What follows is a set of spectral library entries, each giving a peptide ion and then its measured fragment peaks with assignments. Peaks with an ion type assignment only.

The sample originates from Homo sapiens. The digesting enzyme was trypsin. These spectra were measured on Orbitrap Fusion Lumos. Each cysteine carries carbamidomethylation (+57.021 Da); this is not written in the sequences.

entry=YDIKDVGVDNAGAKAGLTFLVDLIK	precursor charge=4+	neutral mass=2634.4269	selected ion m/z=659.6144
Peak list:
120.081 / 528 <immonium F>
129.102 / 406 <y1-H2O>
136.076 / 545 <immonium Y>
147.112 / 168 <y1>
230.076 / 88 <internal-DN>
251.102 / 132 <a2>
260.196 / 131 <y2>
272.124 / 89 <internal-DVG>
279.097 / 171 <b2>
301.114 / 219 <internal-DNA>
328.184 / 94 <internal-LVD>
350.731 / 130 <y6++>
373.281 / 162 <y3>
441.271 / 128 <internal-LVDL>
488.306 / 275 <y4>
587.377 / 999 <y5>
595.786 / 127 <b11++>
635.303 / 136 <b5>
700.460 / 829 <y6>
723.441 / 579 <y14++>
734.371 / 195 <b6>
758.957 / 317 <y15++>
773.387 / 150 <b7-H2O>
791.393 / 544 <b7>
815.978 / 287 <y16++>
847.531 / 667 <y7>
864.981 / 88 <y17-NH3++>
873.487 / 251 <y17++>
885.954 / 200 <b18-H2O++>
890.461 / 303 <b8>
948.573 / 261 <y8>
1005.483 / 353 <b9>
1118.672 / 256 <y10>
1189.722 / 242 <y11>
Chance of being right: 99%

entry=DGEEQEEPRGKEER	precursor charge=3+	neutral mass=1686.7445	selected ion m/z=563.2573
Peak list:
145.061 / 94 <a2>
173.056 / 141 <b2>
175.119 / 121 <y1>
187.071 / 45 <internal-GE>
240.098 / 25 <internal-EQ-H2O>
241.082 / 60 <internal-EE-H2O>
258.108 / 32 <internal-EQ>
259.092 / 42 <internal-EE>
274.103 / 35 <a3>
284.087 / 73 <b3-H2O>
302.098 / 193 <b3>
304.161 / 163 <y2>
413.130 / 46 <b4-H2O>
431.141 / 42 <b4>
433.203 / 148 <y3>
462.891 / 58 <y11+++>
500.762 / 229 <y8++>
556.279 / 45 <y9-H2O++>
557.249 / 56 <p-H2O+++>
557.584 / 95 <p-NH3+++>
559.200 / 29 <b5>
565.284 / 402 <y9++>
618.321 / 64 <y5>
620.310 / 35 <y10-H2O++>
620.801 / 159 <y10-NH3++>
629.313 / 487 <y10++>
684.829 / 250 <y11-H2O++>
688.242 / 29 <b6>
693.835 / 999 <y11++>
749.352 / 84 <y12-H2O++>
758.356 / 239 <y12++>
786.863 / 64 <y13++>
Chance of being right: 99%